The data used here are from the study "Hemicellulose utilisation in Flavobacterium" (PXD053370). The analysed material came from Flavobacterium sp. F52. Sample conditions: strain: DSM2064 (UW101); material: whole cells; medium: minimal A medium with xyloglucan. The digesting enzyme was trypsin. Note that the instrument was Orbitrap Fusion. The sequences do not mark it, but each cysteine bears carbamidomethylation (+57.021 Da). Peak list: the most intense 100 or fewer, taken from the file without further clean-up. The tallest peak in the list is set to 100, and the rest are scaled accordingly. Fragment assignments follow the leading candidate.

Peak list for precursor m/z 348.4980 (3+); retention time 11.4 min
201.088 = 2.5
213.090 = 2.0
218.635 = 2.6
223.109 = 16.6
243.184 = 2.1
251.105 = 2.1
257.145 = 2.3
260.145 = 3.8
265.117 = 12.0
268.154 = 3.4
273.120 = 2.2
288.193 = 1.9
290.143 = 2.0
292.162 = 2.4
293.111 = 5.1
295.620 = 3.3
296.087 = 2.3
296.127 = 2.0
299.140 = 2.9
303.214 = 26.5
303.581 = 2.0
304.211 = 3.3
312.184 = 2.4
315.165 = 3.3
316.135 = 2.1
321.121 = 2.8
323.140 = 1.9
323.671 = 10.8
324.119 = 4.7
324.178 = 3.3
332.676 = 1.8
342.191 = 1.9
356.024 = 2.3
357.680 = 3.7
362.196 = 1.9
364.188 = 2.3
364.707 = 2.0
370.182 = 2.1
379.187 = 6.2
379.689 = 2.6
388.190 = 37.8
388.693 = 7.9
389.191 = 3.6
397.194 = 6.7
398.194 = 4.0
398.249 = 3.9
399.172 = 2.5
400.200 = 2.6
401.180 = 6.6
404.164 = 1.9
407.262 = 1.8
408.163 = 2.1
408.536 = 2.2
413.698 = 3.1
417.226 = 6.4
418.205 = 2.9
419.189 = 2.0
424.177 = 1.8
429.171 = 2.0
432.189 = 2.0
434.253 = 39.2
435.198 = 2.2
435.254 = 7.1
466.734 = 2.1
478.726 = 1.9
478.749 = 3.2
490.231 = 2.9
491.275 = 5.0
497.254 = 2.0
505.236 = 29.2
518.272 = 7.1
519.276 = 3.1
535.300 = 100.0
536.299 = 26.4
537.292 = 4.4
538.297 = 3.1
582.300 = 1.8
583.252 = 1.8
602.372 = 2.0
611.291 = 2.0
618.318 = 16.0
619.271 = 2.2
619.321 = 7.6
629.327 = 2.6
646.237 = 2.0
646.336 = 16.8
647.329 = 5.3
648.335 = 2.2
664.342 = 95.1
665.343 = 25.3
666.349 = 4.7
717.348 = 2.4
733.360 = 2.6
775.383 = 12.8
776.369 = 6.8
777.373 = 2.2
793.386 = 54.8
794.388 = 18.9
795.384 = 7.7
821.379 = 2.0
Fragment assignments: 303.214 is y2+ +KR | 434.253 is y3+ +M | 535.300 is y4+ +T | 268.154 is y4++ | 664.342 is y5+ +E | 332.676 is y5++ | 793.386 is y6+ +E | 397.194 is y6++ | 478.726 is y7++ +Y | 251.105 is b2+ +SY | 417.226 is y3-NH3+ | 518.272 is y4-NH3+ | 646.336 is y5-H2O+ | 323.671 is y5-H2O++ | 775.383 is y6-H2O+ | 388.190 is y6-H2O++ | 223.109 is a2+ | 265.117 is internal-YE-CO | 293.111 is internal-YE | 490.231 is internal-ETMK | 388.693 is y6-H2O++ isotope | 389.191 is y6-H2O++ 2nd isotope | 435.254 is y3+ isotope | 519.276 is y4-NH3+ isotope | 536.299 is y4+ isotope | 665.343 is y5+ isotope | 666.349 is y5+ 2nd isotope | 794.388 is y6+ isotope
Peptide call: SYEETMKR
Confidence: very strong, 99%
Formula: C43H70N12O16S
Calculated mass: 1042.4753 Da
Mass error: -3.0 ppm
Intensity explained: 69%
Cleavages seen: 6 of 7
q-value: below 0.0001
Observed mass: 1042.472 Da
Residues whose order the peaks leave open: K7-R8